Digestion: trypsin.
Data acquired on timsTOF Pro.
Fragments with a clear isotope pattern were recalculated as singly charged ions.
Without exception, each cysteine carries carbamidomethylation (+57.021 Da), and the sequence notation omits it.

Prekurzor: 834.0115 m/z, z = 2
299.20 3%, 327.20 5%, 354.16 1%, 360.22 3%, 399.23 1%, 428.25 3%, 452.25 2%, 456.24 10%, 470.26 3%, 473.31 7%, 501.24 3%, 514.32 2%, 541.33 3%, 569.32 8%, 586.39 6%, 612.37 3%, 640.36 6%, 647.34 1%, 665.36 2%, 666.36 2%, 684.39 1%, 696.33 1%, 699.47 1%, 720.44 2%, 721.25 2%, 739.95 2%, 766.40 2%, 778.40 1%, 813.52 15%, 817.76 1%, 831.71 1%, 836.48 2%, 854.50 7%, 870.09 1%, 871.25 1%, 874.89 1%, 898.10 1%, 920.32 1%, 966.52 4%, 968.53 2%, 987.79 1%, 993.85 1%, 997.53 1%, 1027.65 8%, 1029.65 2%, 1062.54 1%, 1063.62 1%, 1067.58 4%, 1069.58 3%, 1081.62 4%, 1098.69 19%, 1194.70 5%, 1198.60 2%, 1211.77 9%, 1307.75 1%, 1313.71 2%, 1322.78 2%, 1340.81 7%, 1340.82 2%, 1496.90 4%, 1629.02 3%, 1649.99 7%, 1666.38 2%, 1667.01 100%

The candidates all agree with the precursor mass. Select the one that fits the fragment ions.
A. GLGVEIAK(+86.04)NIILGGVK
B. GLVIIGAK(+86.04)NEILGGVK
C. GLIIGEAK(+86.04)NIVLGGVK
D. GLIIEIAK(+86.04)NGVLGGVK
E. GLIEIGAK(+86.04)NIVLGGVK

Option A, GLGVEIAK(+86.04)NIILGGVK.

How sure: high, 90%
Fragment annotation:
y4+	360.22
y5+	473.31
y6+	586.39
y7+	699.47
y8+	813.52
y9+	1027.65
y9++	514.32
y10+	1098.69
y11+	1211.77
y12+	1340.81
y13++	720.44
y14+	1496.90
b4+	327.20
b5+	456.24
b6+	569.32
b7+	640.36
b8+	854.50
b9+	968.53
b10+	1081.62
b11+	1194.70
y10-NH3++	541.33
y12-H2O+	1322.78
y14-H2O++	739.95
b8-H2O+	836.48
b10-H2O+	1063.62
a5+	428.25
a7+	612.37
parent+	1667.01